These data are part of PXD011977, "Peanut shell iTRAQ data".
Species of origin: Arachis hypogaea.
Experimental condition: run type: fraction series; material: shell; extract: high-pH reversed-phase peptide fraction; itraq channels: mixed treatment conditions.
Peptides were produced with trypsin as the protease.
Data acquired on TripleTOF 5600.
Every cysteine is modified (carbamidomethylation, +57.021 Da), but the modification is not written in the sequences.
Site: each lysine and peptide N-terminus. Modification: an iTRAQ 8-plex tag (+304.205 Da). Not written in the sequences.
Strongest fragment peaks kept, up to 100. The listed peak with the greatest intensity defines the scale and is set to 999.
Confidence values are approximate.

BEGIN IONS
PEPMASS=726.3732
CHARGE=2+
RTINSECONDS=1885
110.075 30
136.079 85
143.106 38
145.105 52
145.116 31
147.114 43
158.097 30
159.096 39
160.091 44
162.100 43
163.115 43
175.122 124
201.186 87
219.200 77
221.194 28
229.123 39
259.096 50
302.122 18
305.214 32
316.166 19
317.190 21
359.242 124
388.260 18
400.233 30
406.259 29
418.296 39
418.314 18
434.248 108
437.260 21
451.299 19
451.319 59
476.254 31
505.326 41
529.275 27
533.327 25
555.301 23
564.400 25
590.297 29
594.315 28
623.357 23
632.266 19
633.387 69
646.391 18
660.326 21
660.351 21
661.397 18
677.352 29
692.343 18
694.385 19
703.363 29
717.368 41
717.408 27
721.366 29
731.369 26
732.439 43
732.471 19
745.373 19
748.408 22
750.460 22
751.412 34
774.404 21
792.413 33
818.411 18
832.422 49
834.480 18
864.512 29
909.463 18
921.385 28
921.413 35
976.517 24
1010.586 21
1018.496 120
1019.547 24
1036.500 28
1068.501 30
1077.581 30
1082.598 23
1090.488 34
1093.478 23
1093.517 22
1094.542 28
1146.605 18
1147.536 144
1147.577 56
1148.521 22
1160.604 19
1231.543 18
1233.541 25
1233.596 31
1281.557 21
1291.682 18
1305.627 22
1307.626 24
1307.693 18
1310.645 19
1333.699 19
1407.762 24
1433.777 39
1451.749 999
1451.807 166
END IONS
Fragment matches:
175.122  y1 +R
359.242  y3 +IA
660.351  y5 +WD
731.369  y6 +A
832.422  y7 +T
1018.496  y8 +W
434.248  b1 +E
721.366  b3 +WT
792.413  b4 +A
1093.517  b6 +WD
229.123  y4-NH3++
703.363  b3-H2O
774.404  b4-H2O
406.259  a1
717.368  precursor-H2O++
1451.749  precursor
Top hit: EWTAWDIAR
Certainty: near certain
Monoisotopic mass: 1450.7512 Da
Share of listed intensity explained: 40%
Backbone bonds with an ion: 6 of 8
Organism: Arachis hypogaea